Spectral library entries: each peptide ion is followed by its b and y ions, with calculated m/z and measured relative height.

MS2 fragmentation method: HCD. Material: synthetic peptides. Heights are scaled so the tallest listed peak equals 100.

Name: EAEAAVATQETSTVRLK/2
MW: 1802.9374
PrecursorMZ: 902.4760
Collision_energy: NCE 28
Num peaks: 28
201.087 16 b2
260.197 3 y2
330.130 15 b3
401.167 20 b4
416.298 18 y3
472.204 49 b5
515.366 3 y4
571.272 34 b6
616.414 3 y5
617.344 9 y11²⁺
642.309 16 b7
666.878 13 y12²⁺
702.396 12 y13²⁺
703.446 12 y6
737.915 27 y14²⁺
743.357 4 b8
772.881 3 b15²⁺
802.436 14 y15²⁺
804.494 23 y7
837.955 4 y16²⁺
933.536 22 y8
1000.458 3 b10
1061.595 20 y9
1162.643 62 y10
1233.680 100 y11
1332.748 42 y12
1403.785 12 y13
1544.755 4 b15

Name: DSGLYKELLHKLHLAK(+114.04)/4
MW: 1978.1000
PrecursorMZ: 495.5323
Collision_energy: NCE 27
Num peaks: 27
203.066 13 b2
260.088 4 b3
261.156 9 y1
320.863 5 y7³⁺
358.557 2 y8³⁺
373.172 3 b4
396.252 2 y9³⁺
397.190 2 b7²⁺
412.261 4 y6²⁺
439.266 3 y10³⁺
445.277 7 y3
480.791 20 y7²⁺
481.965 3 y11³⁺
536.235 1 b5
536.319 25 y12³⁺
537.333 12 y8²⁺
574.014 11 y13³⁺
593.021 100 y14³⁺
593.875 2 y9²⁺
622.032 25 y15³⁺
658.396 9 y10²⁺
722.443 7 y11²⁺
793.373 6 b7
803.975 8 y12²⁺
823.515 2 y6
906.457 4 b8
1019.541 2 b9

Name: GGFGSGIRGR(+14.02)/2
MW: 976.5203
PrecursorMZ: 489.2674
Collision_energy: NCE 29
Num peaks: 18
115.050 9 b2
189.135 89 y1
246.156 72 y2
262.119 56 b3
286.685 20 y5²⁺
319.140 40 b4
330.201 24 y6²⁺
358.712 47 y7²⁺
402.257 8 y3
406.172 21 b5
432.246 100 y8²⁺
460.757 42 y9²⁺
463.194 6 b6
572.363 22 y5
659.395 20 y6
716.416 32 y7
732.379 30 b8
789.400 49 b9

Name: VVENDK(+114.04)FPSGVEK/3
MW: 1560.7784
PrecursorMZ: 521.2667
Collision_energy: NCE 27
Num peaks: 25
147.113 4 y1
199.144 22 b2
276.155 5 y2
308.669 23 y6²⁺
328.187 3 b3
375.224 1 y3
382.203 4 y7²⁺
400.201 1 b6²⁺
432.245 5 y4
442.230 1 b4
473.735 2 b7²⁺
503.272 4 y8²⁺
519.277 12 y5
557.257 5 b5
560.785 4 y9²⁺
616.330 100 y6
617.807 7 y10²⁺
682.328 19 y11²⁺
731.862 17 y12²⁺
763.398 19 y7
799.394 6 b6
946.463 5 b7
1005.536 2 y8
1120.563 2 y9
1234.606 1 y10

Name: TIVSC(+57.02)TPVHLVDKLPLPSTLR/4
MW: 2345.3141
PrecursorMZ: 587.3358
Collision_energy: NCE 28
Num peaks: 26
175.119 3 y1
215.139 70 b2
287.171 9 y5²⁺
314.207 7 b3
392.240 22 y7²⁺
448.782 9 y8²⁺
476.283 2 y4
496.968 2 y13³⁺
512.829 3 y9²⁺
562.342 4 y15³⁺
573.336 58 y5
596.024 3 y16³⁺
649.368 12 y17³⁺
678.379 27 y18³⁺
686.420 6 y6
711.401 47 y19³⁺
744.948 5 y13²⁺
783.472 100 y7
794.483 1 y14²⁺
843.009 28 y15²⁺
893.533 12 y16²⁺
896.556 6 y8
973.548 10 y17²⁺
1017.064 11 y18²⁺
1024.651 2 y9
1139.678 2 y10

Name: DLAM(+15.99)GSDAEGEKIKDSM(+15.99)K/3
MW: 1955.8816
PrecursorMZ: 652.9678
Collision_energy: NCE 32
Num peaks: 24
147.113 4 y1
229.118 80 b2
294.148 3 y2
300.155 37 b3
381.180 17 y3
433.244 3 y7²⁺
447.191 6 b4
496.207 9 y4
526.276 9 y9²⁺
590.798 4 y10²⁺
624.302 11 y5
626.316 17 y11²⁺
683.830 11 y12²⁺
727.346 16 y13²⁺
737.386 7 y6
755.856 100 y14²⁺
788.862 7 b15²⁺
829.374 37 y15²⁺
864.893 40 y16²⁺
994.524 1 y8
1051.545 9 y9
1180.588 3 y10
1251.625 3 y11
1510.705 1 y14